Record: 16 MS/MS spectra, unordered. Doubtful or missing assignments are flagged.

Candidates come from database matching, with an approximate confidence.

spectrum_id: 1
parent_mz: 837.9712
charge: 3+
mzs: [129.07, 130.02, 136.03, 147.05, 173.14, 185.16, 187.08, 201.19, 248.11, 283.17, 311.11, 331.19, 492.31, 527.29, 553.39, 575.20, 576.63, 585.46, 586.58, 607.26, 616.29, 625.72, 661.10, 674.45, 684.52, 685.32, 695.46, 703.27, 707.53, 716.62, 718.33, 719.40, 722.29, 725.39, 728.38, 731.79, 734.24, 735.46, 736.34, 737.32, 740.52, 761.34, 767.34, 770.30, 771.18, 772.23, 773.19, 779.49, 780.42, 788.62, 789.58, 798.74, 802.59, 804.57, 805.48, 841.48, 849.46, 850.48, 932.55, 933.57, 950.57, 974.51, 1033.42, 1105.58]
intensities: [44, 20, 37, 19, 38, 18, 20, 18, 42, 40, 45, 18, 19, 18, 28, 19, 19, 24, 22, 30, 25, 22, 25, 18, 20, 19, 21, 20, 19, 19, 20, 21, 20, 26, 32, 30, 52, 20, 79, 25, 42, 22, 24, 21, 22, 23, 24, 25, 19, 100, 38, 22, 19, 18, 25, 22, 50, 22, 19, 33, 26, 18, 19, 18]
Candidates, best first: {"SDGVKESS(ph)ES(ph)TNT(ph)TIEDEDTK": "outside chance, 20%", "SDGVKESS(ph)ES(ph)T(ph)NTTIEDEDTK": "outside chance, 20%", "SDGVKESSES(ph)T(ph)NT(ph)TIEDEDTK": "outside chance, 10%", "SDGVKESS(ph)EST(ph)NT(ph)TIEDEDTK": "outside chance, 10%"}
Interpreted peaks (first sequence): 129.07 y1-H2O, 147.05 y1, 185.16 b2-H2O, 248.11 y2, 331.19 a4, 492.31 y4, 585.46 b11-H3PO4++, 607.26 y5, 616.29 b6, 703.27 b7, 718.33 y6-H2O, 736.34 y6, 737.32 y6 13C, 805.48 precursor-H3PO4+++, 849.46 y7, 850.48 y7 13C, 950.57 y8, 1033.42 y9-H3PO4

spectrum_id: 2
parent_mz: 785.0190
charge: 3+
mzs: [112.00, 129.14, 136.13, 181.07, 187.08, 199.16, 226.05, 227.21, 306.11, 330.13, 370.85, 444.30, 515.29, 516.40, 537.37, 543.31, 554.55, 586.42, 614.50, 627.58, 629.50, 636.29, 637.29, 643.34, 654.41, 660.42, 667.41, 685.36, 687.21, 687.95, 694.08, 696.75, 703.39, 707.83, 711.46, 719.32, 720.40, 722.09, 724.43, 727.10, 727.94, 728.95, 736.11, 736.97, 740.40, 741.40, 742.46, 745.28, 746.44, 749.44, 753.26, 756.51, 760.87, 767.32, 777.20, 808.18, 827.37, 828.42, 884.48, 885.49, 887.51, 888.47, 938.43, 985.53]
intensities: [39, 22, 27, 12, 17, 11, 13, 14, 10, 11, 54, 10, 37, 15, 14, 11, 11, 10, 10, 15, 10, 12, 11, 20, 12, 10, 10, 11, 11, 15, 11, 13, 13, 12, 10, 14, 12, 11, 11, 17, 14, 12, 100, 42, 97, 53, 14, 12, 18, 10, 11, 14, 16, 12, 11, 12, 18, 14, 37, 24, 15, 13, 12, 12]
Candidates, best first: not identified

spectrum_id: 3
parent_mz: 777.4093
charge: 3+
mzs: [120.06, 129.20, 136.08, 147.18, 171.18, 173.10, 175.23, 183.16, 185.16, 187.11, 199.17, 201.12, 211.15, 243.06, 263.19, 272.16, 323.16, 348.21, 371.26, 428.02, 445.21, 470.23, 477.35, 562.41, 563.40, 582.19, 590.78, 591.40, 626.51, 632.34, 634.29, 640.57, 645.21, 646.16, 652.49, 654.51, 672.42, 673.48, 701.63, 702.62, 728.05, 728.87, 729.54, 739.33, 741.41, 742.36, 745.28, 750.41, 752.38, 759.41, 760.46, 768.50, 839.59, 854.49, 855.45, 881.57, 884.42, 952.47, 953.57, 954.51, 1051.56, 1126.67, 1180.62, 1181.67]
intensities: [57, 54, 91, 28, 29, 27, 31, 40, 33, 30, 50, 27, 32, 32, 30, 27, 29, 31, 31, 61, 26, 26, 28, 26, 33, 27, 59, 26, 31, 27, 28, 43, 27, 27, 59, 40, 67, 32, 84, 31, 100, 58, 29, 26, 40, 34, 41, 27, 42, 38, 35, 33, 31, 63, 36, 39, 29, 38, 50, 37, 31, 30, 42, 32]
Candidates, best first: {"LLSRPQDALEGVVLS(ph)PSLEAR": "uncertain, 55%", "LLSRPQDALEGVVLSPS(ph)LEAR": "uncertain, 45%"}
Protein match: ATPase family AAA domain-containing protein 3A (ATAD3A, Q9NVI7)
Protein's organism: Homo sapiens
Interpreted peaks (first sequence): 175.23 y1, 199.17 a2, 348.21 b6++, 470.23 b4 or y4-H2O, 562.41 b10++, 590.78 b11++, 640.57 b12++, 672.42 y6, 673.48 y6 13C, 741.41 y7-H3PO4, 839.59 y7, 854.49 y8-H3PO4, 855.45 y8-H3PO4 13C, 881.57 b8, 952.47 y8, 953.57 y9-H3PO4, 954.51 y9-H3PO4 13C, 1051.56 y9, 1180.62 b11, 1181.67 b11 13C

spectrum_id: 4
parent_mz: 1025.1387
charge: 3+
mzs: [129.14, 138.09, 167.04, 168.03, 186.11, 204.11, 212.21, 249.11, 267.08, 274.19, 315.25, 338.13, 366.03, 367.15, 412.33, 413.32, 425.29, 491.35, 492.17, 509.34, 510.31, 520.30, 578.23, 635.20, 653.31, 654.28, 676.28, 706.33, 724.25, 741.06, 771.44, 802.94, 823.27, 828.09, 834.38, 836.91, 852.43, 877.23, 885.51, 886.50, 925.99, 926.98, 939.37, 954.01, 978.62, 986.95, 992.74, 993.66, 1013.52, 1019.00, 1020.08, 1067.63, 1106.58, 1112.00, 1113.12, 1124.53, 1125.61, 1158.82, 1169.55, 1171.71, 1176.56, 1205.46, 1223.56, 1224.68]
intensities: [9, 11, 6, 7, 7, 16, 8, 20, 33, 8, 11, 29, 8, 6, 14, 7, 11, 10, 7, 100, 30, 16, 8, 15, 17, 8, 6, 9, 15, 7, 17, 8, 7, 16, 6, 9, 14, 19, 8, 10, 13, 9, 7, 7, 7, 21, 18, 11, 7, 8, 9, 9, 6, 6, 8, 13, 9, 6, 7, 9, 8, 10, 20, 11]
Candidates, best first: {"EHASIDAQSGAGVPNPSTSAS(ph)PKKS(ph)PPPAK": "favoured, 70%", "EHASIDAQSGAGVPNPS(ph)TSASPKKS(ph)PPPAK": "outside chance, 15%", "EHASIDAQSGAGVPNPST(ph)SASPKKS(ph)PPPAK": "outside chance, 10%", "EHASIDAQSGAGVPNPSTS(ph)ASPKKS(ph)PPPAK": "outside chance, 5%"}
Protein match: NAD-dependent protein deacetylase sirtuin-2 (SIRT2, Q8IXJ6)
Protein's organism: Homo sapiens
Interpreted peaks (first sequence): 129.14 y1-H2O, 249.11 b2-H2O, 267.08 b2, 315.25 y3, 338.13 b3, 412.33 y4, 425.29 b4, 491.35 y5-H2O, 509.34 y5, 520.30 b5-H2O, 578.23 y6-H3PO4, 653.31 b6, 654.28 b6 13C, 676.28 y6, 724.25 b7, 771.44 y15-H3PO4++, 834.38 b8-H2O, 852.43 b8, 877.23 y17-H3PO4++ or y16++, 925.99 y17++, 992.74 precursor-H3PO4+++, 1019.00 y21-H3PO4++, 1067.63 b11, 1106.58 b12-H2O, 1112.00 y22++, 1124.53 b12, 1125.61 b12 13C, 1169.55 y11-H3PO4, 1223.56 b13, 1224.68 b13 13C

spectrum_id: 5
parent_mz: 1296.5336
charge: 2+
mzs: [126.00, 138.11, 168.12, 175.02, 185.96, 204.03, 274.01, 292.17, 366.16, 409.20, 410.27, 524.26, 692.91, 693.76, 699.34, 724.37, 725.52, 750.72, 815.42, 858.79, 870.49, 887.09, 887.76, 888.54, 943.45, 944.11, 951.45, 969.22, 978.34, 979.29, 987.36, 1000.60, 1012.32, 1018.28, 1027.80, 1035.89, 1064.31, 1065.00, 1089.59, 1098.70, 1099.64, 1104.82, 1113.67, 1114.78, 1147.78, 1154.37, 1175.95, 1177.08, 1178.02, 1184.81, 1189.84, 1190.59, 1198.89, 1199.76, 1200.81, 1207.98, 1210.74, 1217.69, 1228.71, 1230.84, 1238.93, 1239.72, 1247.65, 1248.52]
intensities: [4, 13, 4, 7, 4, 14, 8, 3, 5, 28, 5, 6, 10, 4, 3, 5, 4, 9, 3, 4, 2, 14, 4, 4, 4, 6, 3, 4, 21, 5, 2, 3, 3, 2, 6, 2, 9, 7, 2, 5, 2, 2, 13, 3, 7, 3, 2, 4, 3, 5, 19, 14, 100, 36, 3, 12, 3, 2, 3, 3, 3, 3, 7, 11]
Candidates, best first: {"AES(ph)GDS(ph)LGSEDRDLLYSIDAYR": "favoured, 75%", "AES(ph)GDSLGS(ph)EDRDLLYSIDAYR": "outside chance, 15%", "AESGDS(ph)LGS(ph)EDRDLLYSIDAYR": "outside chance, 5%"}
Protein match: Anillin (ANLN, Q9NQW6)
Protein's organism: Homo sapiens
Interpreted peaks (first sequence): 175.02 y1, 409.20 y3, 410.27 y3 13C, 524.26 y4, 692.91 y11++, 724.37 y6, 750.72 y12++, 870.49 y7-NH3, 887.09 y15++, 943.45 y16++, 978.34 b17++ or y17-H3PO4++, 1000.60 y8, 1064.31 y19-H3PO4++, 1113.67 y9, 1114.78 y9 13C, 1210.74 y10-H2O, 1228.71 y10

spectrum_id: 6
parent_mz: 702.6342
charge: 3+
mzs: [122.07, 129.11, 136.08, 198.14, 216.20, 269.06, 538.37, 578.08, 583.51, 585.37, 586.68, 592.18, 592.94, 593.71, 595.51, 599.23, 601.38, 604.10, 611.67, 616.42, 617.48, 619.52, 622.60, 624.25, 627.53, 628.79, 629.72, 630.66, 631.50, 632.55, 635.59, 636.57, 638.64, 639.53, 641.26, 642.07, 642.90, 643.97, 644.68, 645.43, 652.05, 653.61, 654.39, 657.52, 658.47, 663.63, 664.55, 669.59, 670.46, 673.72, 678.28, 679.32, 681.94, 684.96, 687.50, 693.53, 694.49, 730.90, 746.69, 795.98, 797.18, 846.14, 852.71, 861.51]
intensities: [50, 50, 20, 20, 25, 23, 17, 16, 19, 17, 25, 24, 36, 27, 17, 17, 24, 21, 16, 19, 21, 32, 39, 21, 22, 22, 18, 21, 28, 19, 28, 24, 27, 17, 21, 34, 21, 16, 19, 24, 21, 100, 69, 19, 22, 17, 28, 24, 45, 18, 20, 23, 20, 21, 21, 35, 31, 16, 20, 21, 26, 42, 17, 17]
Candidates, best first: {"AGSAETESATKASTDNS(ph)PSSK": "outside chance, 30%", "AGSAETESATKASTDNSPS(ph)SK": "outside chance, 25%", "AGSAETESATKASTDNSPSS(ph)K": "outside chance, 20%", "AGSAETESATKAST(ph)DNSPSSK": "outside chance, 10%"}
Protein match: Neuromodulin (GAP43, P17677)
Protein's organism: Homo sapiens
Interpreted peaks (first sequence): 129.11 b2, 198.14 b3-H2O, 216.20 b3 or y2-H2O, 585.37 y5, 601.38 y11++ or y6-H3PO4, 652.05 y12++, 670.46 precursor-H3PO4+++, 687.50 y13++, 730.90 y14++, 846.14 y16++

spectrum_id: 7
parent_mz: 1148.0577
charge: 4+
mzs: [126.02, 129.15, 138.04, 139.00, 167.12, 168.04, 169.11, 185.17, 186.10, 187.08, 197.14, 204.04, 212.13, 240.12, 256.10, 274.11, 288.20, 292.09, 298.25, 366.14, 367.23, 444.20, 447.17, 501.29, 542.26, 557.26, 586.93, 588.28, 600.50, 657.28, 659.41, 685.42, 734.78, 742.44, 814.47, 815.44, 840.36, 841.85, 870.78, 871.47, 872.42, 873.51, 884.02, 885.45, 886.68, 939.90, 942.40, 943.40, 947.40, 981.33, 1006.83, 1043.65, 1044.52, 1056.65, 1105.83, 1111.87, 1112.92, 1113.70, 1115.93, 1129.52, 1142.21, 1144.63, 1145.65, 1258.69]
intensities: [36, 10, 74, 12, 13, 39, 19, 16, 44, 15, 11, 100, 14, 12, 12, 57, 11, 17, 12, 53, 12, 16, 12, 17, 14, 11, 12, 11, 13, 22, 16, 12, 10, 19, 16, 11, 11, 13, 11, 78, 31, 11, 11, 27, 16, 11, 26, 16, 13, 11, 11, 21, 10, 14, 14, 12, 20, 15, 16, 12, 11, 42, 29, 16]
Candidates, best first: no peptide assigned

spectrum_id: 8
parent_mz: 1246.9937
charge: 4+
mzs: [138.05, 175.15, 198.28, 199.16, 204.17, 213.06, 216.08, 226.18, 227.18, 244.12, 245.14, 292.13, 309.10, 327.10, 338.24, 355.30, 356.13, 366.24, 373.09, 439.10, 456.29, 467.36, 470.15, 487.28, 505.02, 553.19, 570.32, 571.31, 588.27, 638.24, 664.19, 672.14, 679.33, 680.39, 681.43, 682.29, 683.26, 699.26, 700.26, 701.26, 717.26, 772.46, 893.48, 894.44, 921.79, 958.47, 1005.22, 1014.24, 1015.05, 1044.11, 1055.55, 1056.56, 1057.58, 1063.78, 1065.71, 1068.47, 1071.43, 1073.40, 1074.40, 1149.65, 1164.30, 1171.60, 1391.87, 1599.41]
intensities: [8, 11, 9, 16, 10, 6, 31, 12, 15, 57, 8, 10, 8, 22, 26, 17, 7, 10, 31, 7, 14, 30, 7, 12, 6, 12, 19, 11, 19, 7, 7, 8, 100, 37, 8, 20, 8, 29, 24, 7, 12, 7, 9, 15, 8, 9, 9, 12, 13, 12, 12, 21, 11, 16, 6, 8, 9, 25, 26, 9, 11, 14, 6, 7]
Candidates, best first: no reliable match

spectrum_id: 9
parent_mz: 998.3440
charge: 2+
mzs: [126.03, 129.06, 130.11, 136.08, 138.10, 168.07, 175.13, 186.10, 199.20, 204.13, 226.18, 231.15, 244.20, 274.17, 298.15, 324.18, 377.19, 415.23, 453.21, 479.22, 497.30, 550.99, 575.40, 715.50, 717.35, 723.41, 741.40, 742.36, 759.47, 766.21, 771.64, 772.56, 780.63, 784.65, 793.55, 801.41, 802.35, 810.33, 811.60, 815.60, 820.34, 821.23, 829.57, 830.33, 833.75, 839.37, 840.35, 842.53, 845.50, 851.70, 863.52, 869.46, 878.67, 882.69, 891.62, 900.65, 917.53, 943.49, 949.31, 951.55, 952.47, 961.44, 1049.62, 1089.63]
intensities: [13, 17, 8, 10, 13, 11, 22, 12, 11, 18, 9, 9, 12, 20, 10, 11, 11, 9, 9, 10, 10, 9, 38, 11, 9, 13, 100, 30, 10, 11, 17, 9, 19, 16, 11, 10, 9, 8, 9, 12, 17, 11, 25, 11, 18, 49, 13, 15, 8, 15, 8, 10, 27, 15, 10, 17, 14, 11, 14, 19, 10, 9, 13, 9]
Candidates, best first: {"T(ph)SSKES(ph)S(ph)PIPS(ph)PTSDR": "outside chance, 15%", "T(ph)SS(ph)KESS(ph)PIPS(ph)PTSDR": "outside chance, 15%", "TS(ph)SKES(ph)S(ph)PIPS(ph)PTSDR": "outside chance, 15%", "T(ph)S(ph)SKESS(ph)PIPS(ph)PTSDR": "outside chance, 15%"}
Interpreted peaks (first sequence): 175.13 y1, 377.19 y3, 575.40 y5, 741.40 y7-H3PO4, 839.37 y7, 840.35 y7 13C, 951.55 y9-H3PO4, 1049.62 y9

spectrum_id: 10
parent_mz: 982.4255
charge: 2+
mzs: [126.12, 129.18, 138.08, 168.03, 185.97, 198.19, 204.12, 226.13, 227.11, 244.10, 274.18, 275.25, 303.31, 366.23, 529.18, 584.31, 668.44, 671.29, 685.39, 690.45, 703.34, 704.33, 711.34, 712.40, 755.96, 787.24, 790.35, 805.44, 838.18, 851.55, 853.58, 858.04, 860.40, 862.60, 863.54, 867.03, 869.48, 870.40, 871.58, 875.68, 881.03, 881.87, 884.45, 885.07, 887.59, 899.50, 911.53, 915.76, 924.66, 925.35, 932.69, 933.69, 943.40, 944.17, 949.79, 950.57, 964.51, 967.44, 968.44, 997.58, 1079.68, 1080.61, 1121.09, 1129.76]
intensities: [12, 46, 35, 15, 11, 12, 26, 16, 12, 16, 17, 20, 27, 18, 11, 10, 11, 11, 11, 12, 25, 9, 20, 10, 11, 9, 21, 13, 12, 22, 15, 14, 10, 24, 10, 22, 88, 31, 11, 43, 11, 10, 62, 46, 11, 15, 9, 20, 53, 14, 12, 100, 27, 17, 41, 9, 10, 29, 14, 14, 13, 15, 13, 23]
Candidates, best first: {"T(ph)SSKESSPIPS(ph)PTSDRK": "outside chance, 20%", "TSSKESS(ph)PIPS(ph)PTSDRK": "outside chance, 20%", "TSSKES(ph)SPIPS(ph)PTSDRK": "outside chance, 15%", "TSS(ph)KESSPIPS(ph)PTSDRK": "outside chance, 15%"}
Interpreted peaks (first sequence): 129.18 y1-H2O, 303.31 y2, 685.39 y6-H2O, 703.34 y6, 704.33 y6 13C, 755.96 y14-H3PO4++, 787.24 b7, 860.40 b16-H3PO4++, 869.48 y8-H3PO4, 870.40 y7, 871.58 y7 13C, 884.45 b8, 899.50 b9-H3PO4, 933.69 precursor-H3PO4++, 967.44 y8, 968.44 y8 13C, 997.58 b9, 1079.68 y10-H3PO4, 1080.61 y9

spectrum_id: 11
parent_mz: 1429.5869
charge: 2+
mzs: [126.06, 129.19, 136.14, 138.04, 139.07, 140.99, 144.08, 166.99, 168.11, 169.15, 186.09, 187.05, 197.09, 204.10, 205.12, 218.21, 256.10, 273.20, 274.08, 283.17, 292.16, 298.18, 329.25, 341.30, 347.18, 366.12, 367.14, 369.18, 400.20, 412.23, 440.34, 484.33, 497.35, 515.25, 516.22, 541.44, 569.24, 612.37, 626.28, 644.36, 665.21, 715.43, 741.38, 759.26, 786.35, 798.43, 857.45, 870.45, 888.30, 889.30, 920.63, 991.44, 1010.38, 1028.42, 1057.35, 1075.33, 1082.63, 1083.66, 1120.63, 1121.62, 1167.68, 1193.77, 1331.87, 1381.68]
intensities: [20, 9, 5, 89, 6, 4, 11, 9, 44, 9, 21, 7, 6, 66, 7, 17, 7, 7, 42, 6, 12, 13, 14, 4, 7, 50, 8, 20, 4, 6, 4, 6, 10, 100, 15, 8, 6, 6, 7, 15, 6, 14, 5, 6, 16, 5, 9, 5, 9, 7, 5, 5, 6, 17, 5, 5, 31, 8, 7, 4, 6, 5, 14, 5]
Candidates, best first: {"AEGAATEEEGT(ph)PKES(ph)EPQAAAEPAEAK": "secure, 98%"}
Precursor mass error: +0.4 ppm
Protein match: Brain acid soluble protein 1 (BASP1, P80723)
Protein's organism: Homo sapiens
Interpreted peaks: 129.19 y1-H2O, 218.21 y2, 329.25 b4 or y3-H2O, 347.18 y3, 400.20 b5, 497.35 y5-H2O, 515.25 y5, 516.22 y5 13C, 612.37 b7-H2O, 626.28 y6-H2O, 644.36 y6, 715.43 y7, 741.38 b8-H2O, 759.26 b8, 786.35 y8, 857.45 y9, 870.45 b9-H2O, 888.30 b9, 889.30 b9 13C, 1028.42 b11-H3PO4, 1082.63 y11, 1083.66 y11 13C

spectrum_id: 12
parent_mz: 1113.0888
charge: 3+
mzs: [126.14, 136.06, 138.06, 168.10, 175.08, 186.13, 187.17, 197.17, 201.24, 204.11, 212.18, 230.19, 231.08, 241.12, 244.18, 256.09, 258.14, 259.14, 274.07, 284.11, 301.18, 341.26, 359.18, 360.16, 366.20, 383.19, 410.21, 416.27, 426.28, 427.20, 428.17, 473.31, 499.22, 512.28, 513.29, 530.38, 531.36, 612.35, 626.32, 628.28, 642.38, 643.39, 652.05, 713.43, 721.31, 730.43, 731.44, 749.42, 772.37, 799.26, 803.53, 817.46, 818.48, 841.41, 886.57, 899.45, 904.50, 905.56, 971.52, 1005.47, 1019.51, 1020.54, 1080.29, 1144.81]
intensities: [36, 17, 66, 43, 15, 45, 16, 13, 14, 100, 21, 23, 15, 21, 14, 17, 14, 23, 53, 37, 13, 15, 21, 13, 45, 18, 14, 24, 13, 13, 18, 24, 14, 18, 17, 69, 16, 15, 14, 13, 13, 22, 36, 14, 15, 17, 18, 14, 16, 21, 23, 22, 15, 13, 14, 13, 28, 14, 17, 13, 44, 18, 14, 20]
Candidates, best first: not identified

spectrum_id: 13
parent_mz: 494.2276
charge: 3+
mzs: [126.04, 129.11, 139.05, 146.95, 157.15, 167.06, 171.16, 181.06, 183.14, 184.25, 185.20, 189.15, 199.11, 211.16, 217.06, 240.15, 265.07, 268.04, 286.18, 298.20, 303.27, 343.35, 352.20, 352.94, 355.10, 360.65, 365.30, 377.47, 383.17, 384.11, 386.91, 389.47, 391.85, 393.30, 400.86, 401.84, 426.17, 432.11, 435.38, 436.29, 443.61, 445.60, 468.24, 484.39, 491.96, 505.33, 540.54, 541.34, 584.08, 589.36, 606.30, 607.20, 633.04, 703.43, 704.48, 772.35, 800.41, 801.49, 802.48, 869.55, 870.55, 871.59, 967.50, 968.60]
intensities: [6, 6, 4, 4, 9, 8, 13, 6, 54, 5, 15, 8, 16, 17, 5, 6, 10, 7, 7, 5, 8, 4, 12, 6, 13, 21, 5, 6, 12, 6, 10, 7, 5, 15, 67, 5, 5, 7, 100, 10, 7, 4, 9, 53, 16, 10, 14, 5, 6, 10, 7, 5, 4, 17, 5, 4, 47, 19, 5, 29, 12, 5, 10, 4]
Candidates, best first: {"ESSPIPS(ph)PTSDRK": "secure, 99%"}
Precursor mass error: +0.2 ppm
Protein match: Spectrin beta chain, non-erythrocytic 1 (SPTBN1, Q01082)
Protein's organism: Homo sapiens
Interpreted peaks: 129.11 y1-H2O, 189.15 a2, 199.11 b2-H2O, 217.06 b2, 303.27 y2, 352.20 y6++, 383.17 b4-H2O, 386.91 y7-H3PO4++, 393.30 y10+++, 435.38 y8-H3PO4++, 484.39 y8++, 491.96 y9-H3PO4++, 505.33 y4, 584.08 y11-H3PO4++, 589.36 y10++ or y5-NH3, 606.30 y5, 633.04 y11++, 703.43 y6, 704.48 y6 13C, 772.35 y7-H3PO4, 869.55 y8-H3PO4, 870.55 y8-H3PO4 13C, 967.50 y8, 968.60 y8 13C

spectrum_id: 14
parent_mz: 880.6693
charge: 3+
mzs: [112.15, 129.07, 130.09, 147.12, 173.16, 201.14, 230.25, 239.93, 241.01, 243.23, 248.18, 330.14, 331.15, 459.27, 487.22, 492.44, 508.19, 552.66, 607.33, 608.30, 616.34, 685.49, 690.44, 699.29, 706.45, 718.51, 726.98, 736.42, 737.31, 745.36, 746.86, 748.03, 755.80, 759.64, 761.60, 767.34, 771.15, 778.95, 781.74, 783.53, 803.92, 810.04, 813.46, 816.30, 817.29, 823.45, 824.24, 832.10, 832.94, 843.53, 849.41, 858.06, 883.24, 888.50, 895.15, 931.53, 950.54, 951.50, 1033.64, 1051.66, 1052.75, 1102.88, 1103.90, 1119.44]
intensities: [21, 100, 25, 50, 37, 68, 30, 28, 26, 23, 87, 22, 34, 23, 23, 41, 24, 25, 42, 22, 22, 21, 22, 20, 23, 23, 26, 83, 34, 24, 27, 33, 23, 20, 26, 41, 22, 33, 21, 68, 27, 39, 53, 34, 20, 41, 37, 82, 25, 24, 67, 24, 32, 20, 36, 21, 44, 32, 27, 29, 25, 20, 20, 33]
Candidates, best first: {"KSDGVKES(ph)S(ph)ES(ph)TNTTIEDEDTK": "outside chance, 20%", "KSDGVKES(ph)S(ph)EST(ph)NTTIEDEDTK": "outside chance, 15%", "KSDGVKES(ph)SES(ph)T(ph)NTTIEDEDTK": "outside chance, 15%", "KSDGVKESS(ph)ES(ph)T(ph)NTTIEDEDTK": "outside chance, 10%"}
Interpreted peaks (first sequence): 129.07 y1-H2O, 147.12 y1, 248.18 y2, 331.15 b3, 459.27 a5 or b11+++, 487.22 b5, 607.33 y5, 608.30 y5 13C, 736.42 y6, 737.31 y6 13C, 781.74 y13++, 813.46 b8-H3PO4, 849.41 y7, 950.54 y8, 951.50 y8 13C, 1051.66 y9

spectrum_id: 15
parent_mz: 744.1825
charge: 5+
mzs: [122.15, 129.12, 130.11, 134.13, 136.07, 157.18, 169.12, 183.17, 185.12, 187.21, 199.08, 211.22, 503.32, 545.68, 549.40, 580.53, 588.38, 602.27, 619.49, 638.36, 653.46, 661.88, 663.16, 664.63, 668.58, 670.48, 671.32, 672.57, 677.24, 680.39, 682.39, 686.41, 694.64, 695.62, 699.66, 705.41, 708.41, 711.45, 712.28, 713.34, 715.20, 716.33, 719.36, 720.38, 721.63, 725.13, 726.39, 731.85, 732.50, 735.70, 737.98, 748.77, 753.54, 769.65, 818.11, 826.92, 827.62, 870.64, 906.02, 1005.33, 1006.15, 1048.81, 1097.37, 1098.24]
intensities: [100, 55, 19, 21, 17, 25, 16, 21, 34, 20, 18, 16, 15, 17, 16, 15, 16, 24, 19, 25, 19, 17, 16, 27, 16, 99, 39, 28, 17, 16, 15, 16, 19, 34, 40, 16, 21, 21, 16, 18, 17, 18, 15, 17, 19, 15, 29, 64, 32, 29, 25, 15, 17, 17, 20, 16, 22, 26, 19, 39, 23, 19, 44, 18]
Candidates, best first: no confident match

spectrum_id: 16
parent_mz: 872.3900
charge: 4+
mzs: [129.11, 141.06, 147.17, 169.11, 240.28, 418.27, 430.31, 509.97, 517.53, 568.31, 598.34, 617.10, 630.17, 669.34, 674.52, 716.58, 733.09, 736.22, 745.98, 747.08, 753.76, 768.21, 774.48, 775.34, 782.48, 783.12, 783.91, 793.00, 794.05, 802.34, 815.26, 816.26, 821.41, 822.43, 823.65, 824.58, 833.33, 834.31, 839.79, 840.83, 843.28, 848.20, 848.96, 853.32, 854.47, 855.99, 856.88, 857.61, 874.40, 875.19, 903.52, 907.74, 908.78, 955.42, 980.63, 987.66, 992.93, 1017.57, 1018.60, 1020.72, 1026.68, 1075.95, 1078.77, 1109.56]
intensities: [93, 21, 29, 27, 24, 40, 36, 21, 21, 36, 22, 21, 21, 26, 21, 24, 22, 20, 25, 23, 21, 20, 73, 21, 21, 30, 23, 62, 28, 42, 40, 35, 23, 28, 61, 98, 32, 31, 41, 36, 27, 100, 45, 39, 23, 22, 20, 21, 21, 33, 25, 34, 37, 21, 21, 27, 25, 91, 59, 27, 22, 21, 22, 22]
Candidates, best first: not identified

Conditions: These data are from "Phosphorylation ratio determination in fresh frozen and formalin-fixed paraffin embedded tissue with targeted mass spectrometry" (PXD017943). The biological source of the sample is Homo sapiens. Acquisition was done on Orbitrap Fusion Lumos. Fragments were measured at unit resolution, so match them within 0.5 m/z.